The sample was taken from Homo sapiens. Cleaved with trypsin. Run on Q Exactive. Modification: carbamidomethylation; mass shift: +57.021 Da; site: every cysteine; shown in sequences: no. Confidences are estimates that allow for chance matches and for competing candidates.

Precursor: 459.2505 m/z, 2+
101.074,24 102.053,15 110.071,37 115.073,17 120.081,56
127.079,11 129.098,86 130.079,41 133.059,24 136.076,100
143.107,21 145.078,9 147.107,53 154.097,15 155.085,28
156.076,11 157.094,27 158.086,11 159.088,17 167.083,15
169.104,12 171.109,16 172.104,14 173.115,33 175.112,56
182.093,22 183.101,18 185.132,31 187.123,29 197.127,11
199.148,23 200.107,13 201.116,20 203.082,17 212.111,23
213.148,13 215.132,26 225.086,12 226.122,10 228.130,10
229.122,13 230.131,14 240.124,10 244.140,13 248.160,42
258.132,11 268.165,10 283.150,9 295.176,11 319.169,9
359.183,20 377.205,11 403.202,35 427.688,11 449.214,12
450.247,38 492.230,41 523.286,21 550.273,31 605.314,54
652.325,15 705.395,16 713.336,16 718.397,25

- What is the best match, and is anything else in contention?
  1. QAILDETK [0.99]

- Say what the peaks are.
  605.314 -> y5, 248.160 -> y2, 492.230 -> y4, 450.247 -> p-H2O++, 718.397 -> y6, 182.093 -> b2-H2O, 523.286 -> b5-H2O, 102.053 -> immonium E, 652.325 -> b6-H2O, 295.176 -> b3-H2O, 377.205 -> y3